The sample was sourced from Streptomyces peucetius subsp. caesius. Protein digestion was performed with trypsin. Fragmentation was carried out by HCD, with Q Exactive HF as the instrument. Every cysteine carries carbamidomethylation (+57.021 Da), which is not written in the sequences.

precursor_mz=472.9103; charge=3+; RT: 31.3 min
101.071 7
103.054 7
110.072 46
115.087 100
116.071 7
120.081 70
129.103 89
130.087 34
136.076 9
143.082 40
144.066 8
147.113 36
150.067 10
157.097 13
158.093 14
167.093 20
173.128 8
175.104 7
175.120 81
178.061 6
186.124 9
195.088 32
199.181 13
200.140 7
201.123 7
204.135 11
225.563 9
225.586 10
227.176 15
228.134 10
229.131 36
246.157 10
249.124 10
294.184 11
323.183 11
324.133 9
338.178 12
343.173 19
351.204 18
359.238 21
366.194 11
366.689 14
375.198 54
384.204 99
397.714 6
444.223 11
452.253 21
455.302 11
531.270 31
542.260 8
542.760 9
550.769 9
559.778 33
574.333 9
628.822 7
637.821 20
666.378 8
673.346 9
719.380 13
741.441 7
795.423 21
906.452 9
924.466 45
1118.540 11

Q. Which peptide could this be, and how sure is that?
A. AAGVGHEETLTGFK
P(correct): 0.99
Lower-ranked matches: none close

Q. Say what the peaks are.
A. 110.072 [imm H], 115.087 [a2], 120.081 [imm F], 129.103 [y1-H2O], 130.087 [y1-NH3], 143.082 [b2], 147.113 [y1], 157.097 [int. GV], 167.093 [int. GH-CO], 195.088 [int. GH], 228.134 [int. AGV], 294.184 [y2], 324.133 [int. GHE], 338.178 [b5-H2O], 351.204 [y3], 452.253 [y4], 531.270 [y9²⁺], 550.769 [y10-H2O²⁺], 559.778 [y10²⁺], 628.822 [y12-H2O²⁺], 637.821 [y12²⁺], 666.378 [y6], 673.346 [y13²⁺], 795.423 [y7], 906.452 [y8-H2O], 924.466 [y8], 1118.540 [y10]